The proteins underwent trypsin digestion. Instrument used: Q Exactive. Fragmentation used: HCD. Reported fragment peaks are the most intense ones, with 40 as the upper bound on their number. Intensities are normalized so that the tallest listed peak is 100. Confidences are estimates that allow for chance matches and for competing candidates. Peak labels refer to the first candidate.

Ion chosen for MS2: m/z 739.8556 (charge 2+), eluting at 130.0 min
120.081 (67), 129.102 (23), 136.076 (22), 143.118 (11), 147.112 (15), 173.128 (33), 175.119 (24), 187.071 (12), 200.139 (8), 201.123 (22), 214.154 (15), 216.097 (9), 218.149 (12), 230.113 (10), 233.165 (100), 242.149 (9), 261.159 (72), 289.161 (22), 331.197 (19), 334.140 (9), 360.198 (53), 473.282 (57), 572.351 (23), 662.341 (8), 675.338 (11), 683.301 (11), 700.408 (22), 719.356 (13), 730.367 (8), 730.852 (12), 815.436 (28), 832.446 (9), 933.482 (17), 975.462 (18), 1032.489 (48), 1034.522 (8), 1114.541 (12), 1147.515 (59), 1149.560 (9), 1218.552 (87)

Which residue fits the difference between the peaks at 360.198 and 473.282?
Spacing 113.084 -> leucine or isoleucine (L/I), residue mass 113.084.

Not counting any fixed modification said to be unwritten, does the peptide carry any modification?
Yes. To report: carbamidomethylation on C6.

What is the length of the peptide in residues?
A total of 13 residues.

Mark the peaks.
immonium F 120.081, y1 175.119, int(AD) 187.071, a2 233.165, b2 261.159, y2 289.161, int(FAD) 334.140, y3 360.198, y4 473.282, y5 572.351, y6 700.408, parent-H2O^2 730.852, y7 815.436, y8 975.462, y9 1032.489, y10 1147.515, y11 1218.552

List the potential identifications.
LFADGC(+57.02)DQVLANR - 99%